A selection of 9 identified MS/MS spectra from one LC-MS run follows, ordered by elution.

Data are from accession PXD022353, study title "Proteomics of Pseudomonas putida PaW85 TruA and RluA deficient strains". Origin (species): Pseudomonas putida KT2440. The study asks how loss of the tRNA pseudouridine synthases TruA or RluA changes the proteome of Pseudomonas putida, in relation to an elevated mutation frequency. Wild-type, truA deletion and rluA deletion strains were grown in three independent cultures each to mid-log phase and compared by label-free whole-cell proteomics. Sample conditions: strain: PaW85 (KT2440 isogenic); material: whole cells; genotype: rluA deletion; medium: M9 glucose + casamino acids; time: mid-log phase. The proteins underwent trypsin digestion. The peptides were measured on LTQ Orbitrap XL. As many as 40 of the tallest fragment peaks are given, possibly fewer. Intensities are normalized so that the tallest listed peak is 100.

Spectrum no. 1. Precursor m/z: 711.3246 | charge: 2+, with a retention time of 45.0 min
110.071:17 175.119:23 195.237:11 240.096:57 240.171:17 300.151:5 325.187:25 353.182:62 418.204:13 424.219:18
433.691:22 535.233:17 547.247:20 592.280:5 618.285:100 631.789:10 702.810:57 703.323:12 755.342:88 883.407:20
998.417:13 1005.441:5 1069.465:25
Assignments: 175.119 (y(1) +R), 418.204 (y(3) +NE), 547.247 (y(4) +E), 618.285 (y(5) +A), 755.342 (y(6) +H), 883.407 (y(7) +Q), 1069.465 (y(9) +AD), 535.233 (y(9) 2+), 240.096 (b(2) +(pyro)-QQ), 353.182 (b(3) +I), 424.219 (b(4) +A), 433.691 (y(7)-NH3 2+), 325.187 (a(3)), 702.810 (precursor-NH3 2+), 110.071 (imm H)
Leading candidate: (pyro)-QQIADQHAENER
Confidence in the match: confident
Monoisotopic mass: 1420.6331 Da
Explained intensity: 88%

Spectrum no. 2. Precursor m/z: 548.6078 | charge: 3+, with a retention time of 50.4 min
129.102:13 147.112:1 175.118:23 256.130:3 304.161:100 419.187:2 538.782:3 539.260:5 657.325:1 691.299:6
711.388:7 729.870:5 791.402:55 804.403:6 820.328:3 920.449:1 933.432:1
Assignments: 175.118 (y(1) +R), 304.161 (y(2) +E), 419.187 (y(3) +D), 691.299 (y(6) +GNT), 933.432 (y(8) +LE), 729.870 (y(13) 2+), 711.388 (b(7))
Leading candidate: ANGNRVVLEGNTDER
Confidence in the match: confident
Monoisotopic mass: 1642.8023 Da
Explained intensity: 61%

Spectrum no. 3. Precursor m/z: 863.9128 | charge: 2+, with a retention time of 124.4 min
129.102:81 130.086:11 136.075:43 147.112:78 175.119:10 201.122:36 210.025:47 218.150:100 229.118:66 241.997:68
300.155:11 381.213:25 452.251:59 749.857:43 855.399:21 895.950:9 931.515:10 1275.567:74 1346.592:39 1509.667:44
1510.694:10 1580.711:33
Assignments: 147.112 (y(1) +K), 218.150 (y(2) +A), 381.213 (y(3) +Y), 452.251 (y(4) +A), 749.857 (y(12) 2+), 229.118 (b(2) +VE), 300.155 (b(3) +A), 1275.567 (b(10)), 1509.667 (b(12) +AY), 1580.711 (b(13) +A), 129.102 (y(1)-H2O), 130.086 (y(1)-NH3), 201.122 (a(2)), 855.399 (precursor-NH3 2+), 136.075 (imm Y)
Leading candidate: VEAEWNQRFDAYAK
Confidence in the match: fairly confident
Monoisotopic mass: 1725.8111 Da
Explained intensity: 79%

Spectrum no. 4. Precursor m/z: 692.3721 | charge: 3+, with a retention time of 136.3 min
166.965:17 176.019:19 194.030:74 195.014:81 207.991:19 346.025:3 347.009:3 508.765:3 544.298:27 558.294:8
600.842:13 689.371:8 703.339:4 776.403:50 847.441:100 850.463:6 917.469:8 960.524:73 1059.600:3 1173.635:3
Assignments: 689.371 (y(5)), 776.403 (y(6) +S), 847.441 (y(7) +A), 960.524 (y(8) +L), 1059.600 (y(9) +V), 1173.635 (y(10) +N), 917.469 (y(16) 2+), 703.339 (b(6)), 508.765 (b(9) 2+ +KAN), 558.294 (b(10) 2+ +V)
Leading candidate: KLC(cam)SVDKANVLASSQLWR
Confidence in the match: fairly confident
Monoisotopic mass: 2074.0993 Da
Explained intensity: 50%

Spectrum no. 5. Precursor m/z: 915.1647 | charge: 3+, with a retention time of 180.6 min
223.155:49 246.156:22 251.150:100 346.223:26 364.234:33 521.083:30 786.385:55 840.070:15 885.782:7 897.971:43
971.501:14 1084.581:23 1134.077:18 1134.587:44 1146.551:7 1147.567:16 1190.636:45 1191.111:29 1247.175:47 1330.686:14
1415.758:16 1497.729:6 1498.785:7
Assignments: 786.385 (y(6)), 971.501 (y(8) +GK), 1084.581 (y(9) +L), 1134.077 (y(21) 2+), 1190.636 (y(22) 2+ +I), 1247.175 (y(23) 2+ +I), 251.150 (b(2) +HL), 364.234 (b(3) +I), 346.223 (b(3)-H2O), 1415.758 (b(14)-NH3), 223.155 (a(2)), 1134.587 (y(21) 2+ isotope)
Leading candidate: HLIIGSDQVAVLGEQVLGKPHTFER
Confidence in the match: fairly confident
Monoisotopic mass: 2742.4817 Da
Explained intensity: 70%

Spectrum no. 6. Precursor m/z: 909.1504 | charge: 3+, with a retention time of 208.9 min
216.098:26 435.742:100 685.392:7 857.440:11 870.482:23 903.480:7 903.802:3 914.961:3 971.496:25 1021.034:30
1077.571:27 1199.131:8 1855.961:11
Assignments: 870.482 (y(7)), 435.742 (y(7) 2+), 857.440 (y(15) 2+), 914.961 (y(16) 2+ +D), 971.496 (y(17) 2+ +I), 1021.034 (y(18) 2+ +V), 1077.571 (y(19) 2+ +L), 1199.131 (y(21) 2+ +DK), 216.098 (b(2) +TN), 685.392 (b(6)), 1855.961 (b(17)), 903.480 (precursor-NH3 3+)
Leading candidate: TNLDKLVIDLETNGTLDPEEAIRR
Confidence in the match: fairly confident
Monoisotopic mass: 2724.4294 Da
Explained intensity: 99%

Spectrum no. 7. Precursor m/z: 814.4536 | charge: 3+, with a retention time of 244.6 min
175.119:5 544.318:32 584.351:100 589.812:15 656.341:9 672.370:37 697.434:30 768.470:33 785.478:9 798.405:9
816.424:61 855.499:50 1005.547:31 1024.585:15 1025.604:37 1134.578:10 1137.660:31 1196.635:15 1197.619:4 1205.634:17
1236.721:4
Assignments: 175.119 (y(1) +R), 544.318 (y(5)), 672.370 (y(6) +Q), 785.478 (y(7) +L), 1005.547 (y(9) +GY), 1134.578 (y(10) +E), 1205.634 (y(11) +A), 1024.585 (b(10)), 1137.660 (b(11) +L), 1236.721 (b(12) +V)
Leading candidate: LLADRLVADGLVAEGYLQGLQAR
Confidence in the match: fairly confident
Monoisotopic mass: 2440.3438 Da
Explained intensity: 34%

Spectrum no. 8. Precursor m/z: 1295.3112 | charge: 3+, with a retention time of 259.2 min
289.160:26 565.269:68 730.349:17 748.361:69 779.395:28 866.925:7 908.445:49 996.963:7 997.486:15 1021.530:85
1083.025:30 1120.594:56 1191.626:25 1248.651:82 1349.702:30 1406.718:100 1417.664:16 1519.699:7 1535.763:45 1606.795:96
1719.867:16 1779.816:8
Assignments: 289.160 (y(2) +NR), 565.269 (y(4) +FE), 779.395 (y(6) +TI), 908.445 (y(7) +E), 1021.530 (y(8) +I), 1120.594 (y(9) +V), 1191.626 (y(10) +A), 1248.651 (y(11) +G), 1349.702 (y(12) +T), 1406.718 (y(13) +G), 1535.763 (y(14) +E), 1606.795 (y(15) +A), 1719.867 (y(16) +I), 748.361 (b(7)), 1779.816 (b(16)), 730.349 (b(7)-H2O)
Leading candidate: TAPYPAFPTDMQAQFISLNAIAEGTGAVIETIFENR
Confidence in the match: fairly confident
Monoisotopic mass: 3882.9138 Da
Explained intensity: 90%

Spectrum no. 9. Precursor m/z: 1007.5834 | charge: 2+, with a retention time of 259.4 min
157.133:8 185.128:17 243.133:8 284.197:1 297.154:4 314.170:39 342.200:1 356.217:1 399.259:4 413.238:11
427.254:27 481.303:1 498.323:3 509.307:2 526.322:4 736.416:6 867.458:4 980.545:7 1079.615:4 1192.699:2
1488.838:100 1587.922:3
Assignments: 736.416 (y(6)), 867.458 (y(7) +M), 980.545 (y(8) +L), 1079.615 (y(9) +V), 1192.699 (y(10) +L), 1488.838 (y(13) +PAQ), 1587.922 (y(14) +V), 185.128 (b(2) +AL), 314.170 (b(3) +E), 427.254 (b(4) +L), 526.322 (b(5) +V), 157.133 (a(2)), 399.259 (a(4)), 243.133 (internal-LE), 297.154 (internal-PAQ), 342.200 (internal-ELV), 356.217 (internal-LEL), 509.307 (internal-PAQLV)
Leading candidate: ALELVPAQLVLMGLMFLR
Confidence in the match: confident
Monoisotopic mass: 2013.1519 Da
Explained intensity: 94%